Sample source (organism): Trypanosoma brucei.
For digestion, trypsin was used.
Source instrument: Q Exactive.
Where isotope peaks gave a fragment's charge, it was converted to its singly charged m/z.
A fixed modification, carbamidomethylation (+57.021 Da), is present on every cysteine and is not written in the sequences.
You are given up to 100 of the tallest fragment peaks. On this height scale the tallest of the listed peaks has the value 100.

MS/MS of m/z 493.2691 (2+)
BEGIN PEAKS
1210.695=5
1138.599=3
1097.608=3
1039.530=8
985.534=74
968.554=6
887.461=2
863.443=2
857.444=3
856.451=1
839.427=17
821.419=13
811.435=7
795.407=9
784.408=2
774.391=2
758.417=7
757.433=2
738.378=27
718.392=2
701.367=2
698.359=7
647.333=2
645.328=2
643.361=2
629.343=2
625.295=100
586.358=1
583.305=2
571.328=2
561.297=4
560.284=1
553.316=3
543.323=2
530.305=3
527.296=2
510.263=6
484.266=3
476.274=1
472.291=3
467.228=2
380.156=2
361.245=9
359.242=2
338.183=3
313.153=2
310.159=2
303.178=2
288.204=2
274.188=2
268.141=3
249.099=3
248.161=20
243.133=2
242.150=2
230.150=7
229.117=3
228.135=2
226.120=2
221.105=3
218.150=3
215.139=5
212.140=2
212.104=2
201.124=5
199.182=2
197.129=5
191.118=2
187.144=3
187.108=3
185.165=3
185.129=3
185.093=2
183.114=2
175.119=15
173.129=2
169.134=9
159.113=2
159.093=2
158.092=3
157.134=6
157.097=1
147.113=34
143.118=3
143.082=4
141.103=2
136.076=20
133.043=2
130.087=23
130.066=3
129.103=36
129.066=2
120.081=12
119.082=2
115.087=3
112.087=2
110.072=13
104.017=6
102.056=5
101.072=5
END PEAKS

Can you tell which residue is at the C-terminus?
Lysine, K.

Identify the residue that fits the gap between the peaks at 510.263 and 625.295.
The interval measures 115.032 and matches aspartate (D), residue mass 115.027.

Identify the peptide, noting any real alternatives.
(pyro)-QRELDITK
Match probability: 99%

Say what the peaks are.
147.113 [y1], 248.161 [y2], 361.245 [y3], 476.274 [y4], 718.392 [y6], 268.141 [b2], 510.263 [b4], 625.295 [b5], 313.153 [b5++], 738.378 [b6], 839.427 [b7], 129.103 [y1-H2O], 130.087 [y1-NH3], 230.150 [y2-H2O], 701.367 [y6-NH3], 380.156 [b3-NH3], 821.419 [b7-H2O], 811.435 [a7], 484.266 [parent-H2O++], 985.534 [parent], 187.144 [int(IT-CO)], 197.129 [int(IT-H2O)], 201.124 [int(LD-CO)], 215.139 [int(IT)], 229.117 [int(LD)], 243.133 [int(EL)], 101.072 [imm. Q], 102.056 [imm. E], 112.087 [imm. R-NH3]